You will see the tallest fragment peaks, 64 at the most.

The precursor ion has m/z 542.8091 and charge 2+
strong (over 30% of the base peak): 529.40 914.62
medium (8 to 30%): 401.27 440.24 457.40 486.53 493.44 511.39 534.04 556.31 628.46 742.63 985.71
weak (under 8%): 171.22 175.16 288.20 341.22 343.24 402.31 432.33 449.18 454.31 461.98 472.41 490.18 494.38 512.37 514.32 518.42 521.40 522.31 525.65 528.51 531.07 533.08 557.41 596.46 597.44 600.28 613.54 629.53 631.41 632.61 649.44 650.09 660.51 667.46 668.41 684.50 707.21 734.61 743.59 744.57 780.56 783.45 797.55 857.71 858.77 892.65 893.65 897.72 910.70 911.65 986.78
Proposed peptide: VAGDNVGALLR [99%]
Modified residues: none; Calculated mass: 1083.6037 Da; Bond coverage: 9 of 10; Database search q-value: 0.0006; Protein match: Elongation factor Tu (tuf, Q6MU81); Neutral mass: 1083.604 Da; Specificity: one end was not made by the enzyme
Peak labels: 171.22 [b2], 175.16 [y1], 288.20 [y2], 343.24 [b4], 401.27 [y3], 402.31 [y3 isotope], 440.24 [b5-NH3], 454.31 [y4-H2O], 457.40 [b5], 472.41 [y4], 493.44 [y10++], 511.39 [y5-H2O], 529.40 [y5], 534.04 [p-H2O++], 556.31 [b6], 557.41 [b6 isotope], 596.46 [b7-NH3], 597.44 [b7-NH3 isotope], 613.54 [b7], 628.46 [y6], 629.53 [y6 isotope], 667.46 [b8-NH3], 668.41 [b8-NH3 isotope], 684.50 [b8], 742.63 [y7], 743.59 [y7 isotope], 780.56 [b9-NH3], 797.55 [b9], 892.65 [b10-H2O], 910.70 [b10], 914.62 [y9], 985.71 [y10], 986.78 [y10 isotope]

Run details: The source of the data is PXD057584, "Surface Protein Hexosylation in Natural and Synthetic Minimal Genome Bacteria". Species listed for the study: Mycoplasmoides genitalium G37 and Mycoplasma mycoides subsp. capri str. GM12. Sample conditions: strain: JCVI-Syn3A; material: membrane-enriched cell fraction; genotype: synthetic minimal genome; medium: SP4 medium with 3 mg/mL maltose; time: stationary phase; extract: trypsin/Lys-C digest, C18 cleanup. Protease: trypsin. The measurements were made on LTQ Orbitrap Velos Pro. Low-resolution MS/MS; allow 0.5 m/z on fragment masses.